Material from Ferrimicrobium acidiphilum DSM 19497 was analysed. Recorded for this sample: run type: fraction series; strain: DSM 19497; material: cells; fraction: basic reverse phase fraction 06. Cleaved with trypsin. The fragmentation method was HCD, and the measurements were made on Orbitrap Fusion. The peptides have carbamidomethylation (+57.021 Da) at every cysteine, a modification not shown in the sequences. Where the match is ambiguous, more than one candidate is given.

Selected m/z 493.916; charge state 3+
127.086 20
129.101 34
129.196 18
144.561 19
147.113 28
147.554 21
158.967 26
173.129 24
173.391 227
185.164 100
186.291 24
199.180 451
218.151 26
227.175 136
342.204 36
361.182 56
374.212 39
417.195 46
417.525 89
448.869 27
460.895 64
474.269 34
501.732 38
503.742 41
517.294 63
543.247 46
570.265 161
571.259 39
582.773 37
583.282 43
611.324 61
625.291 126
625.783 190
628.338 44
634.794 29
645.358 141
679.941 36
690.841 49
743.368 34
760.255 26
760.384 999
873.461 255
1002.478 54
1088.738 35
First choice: VLQHEFDHLEGR 99%
Chemical formula: C65H98N20O20
Bonds covered: 6 of 11
Protein: Peptide deformylase (def, A0A0D8FST1)
Position in protein: 127-138
Protein's organism: Ferrimicrobium acidiphilum
Neutral mass: 1478.726 Da
Residues the ladder does not order: L2-Q3, E5-D7, E10-R12
Marked peaks: {"y_3+ +EGR": 361.182, "y_4+ +L": 474.269, "y_5+ +H": 611.324, "y_8+ +EFD": 1002.478, "y_8++": 501.732, "y_9++ +H": 570.265, "y_11++ +LQ": 690.841, "y_11+++": 460.895, "b_8++": 503.742, "y_10-H2O++": 625.291, "y_10-NH3++": 625.783, "a_2+": 185.164}